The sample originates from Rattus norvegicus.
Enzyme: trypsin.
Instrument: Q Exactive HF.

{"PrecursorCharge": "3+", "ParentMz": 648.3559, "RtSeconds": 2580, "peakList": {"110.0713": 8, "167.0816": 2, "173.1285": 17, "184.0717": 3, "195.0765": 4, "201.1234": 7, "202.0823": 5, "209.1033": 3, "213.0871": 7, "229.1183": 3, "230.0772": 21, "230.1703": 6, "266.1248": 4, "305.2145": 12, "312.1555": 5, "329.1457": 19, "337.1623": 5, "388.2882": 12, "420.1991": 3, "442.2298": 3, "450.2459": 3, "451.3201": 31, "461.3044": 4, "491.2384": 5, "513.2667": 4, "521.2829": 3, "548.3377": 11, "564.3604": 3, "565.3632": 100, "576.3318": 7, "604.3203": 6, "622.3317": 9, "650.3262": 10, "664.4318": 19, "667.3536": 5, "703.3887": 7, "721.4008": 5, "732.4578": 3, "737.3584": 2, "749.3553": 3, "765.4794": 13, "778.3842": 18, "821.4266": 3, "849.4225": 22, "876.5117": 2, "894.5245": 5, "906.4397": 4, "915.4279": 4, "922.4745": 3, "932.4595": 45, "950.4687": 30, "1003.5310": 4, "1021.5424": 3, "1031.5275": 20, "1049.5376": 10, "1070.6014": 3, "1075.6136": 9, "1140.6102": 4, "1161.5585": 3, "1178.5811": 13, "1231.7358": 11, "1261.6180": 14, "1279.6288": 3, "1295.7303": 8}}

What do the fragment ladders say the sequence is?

The precursor sits at m/z 648.3559 with charge 3+, so the neutral mass is 1942.046 Da.

y series | from C-terminus | start H2O + H+ (19.018):
y1 451.3201: +432.3023 = K(+304.21)
y2 565.3632: +114.0431 = N
y3 664.4318: +99.0686 = V
y4 765.4794: +101.0476 = T
y5 894.5245: +129.0451 = E
The whole peptide (MH+) lies 1048.53 above the last y ion, matching a gap that this step does not resolve

From the N-terminus, the b series, with one proton (1.007) as its origin:
b2 230.0772: +229.0699 = a gap that could be D + N
b3 329.1457: +99.0685 = V
b4 442.2298: +113.0841 = L/I
b5 513.2667: +71.0369 = A
b6 650.3262: +137.0595 = H
b7 778.3842: +128.0580 = Q
b8 849.4225: +71.0383 = A
b9 950.4687: +101.0462 = T
b10 1049.5376: +99.0689 = V
b11 1178.5811: +129.0435 = E
b12 1279.6288: +101.0477 = T
From: last b ion; to: whole peptide (MH+ - H2O); difference: 645.41 = a gap that this step does not resolve

So far the sequence reads [229.0699 Da]VLAHQATVETVNK[TMTpro], with masses in place of the unread parts. L = Leu or Ile.

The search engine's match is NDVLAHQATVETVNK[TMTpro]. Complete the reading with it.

ND weighs 229.070, for the gap of 229.0699.
The peptide's calculated mass is 1942.044 Da.

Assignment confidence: very high, 99%
Fragment annotation: {"110.0713": "Imm-H", "173.1285": "int(TV-CO)", "201.1234": "int(TV)", "202.0823": "a2", "209.1033": "int(AH)", "229.1183": "int(VE)", "230.0772": "b2", "266.1248": "int(HQ)", "305.2145": "whole tag", "329.1457": "b3", "337.1623": "int(AHQ)", "442.2298": "b4", "450.2459": "int(LAHQ)", "451.3201": "y1", "513.2667": "b5", "548.3377": "y2-NH3", "565.3632": "y2", "622.3317": "a6", "650.3262": "b6", "664.4318": "y3", "765.4794": "y4", "778.3842": "b7", "821.4266": "a8", "849.4225": "b8", "876.5117": "y5-H2O", "894.5245": "y5", "922.4745": "a9", "932.4595": "b9-H2O", "950.4687": "b9", "1021.5424": "a10", "1031.5275": "b10-H2O", "1049.5376": "b10", "1161.5585": "b11-NH3", "1178.5811": "b11", "1261.6180": "b12-H2O", "1279.6288": "b12"}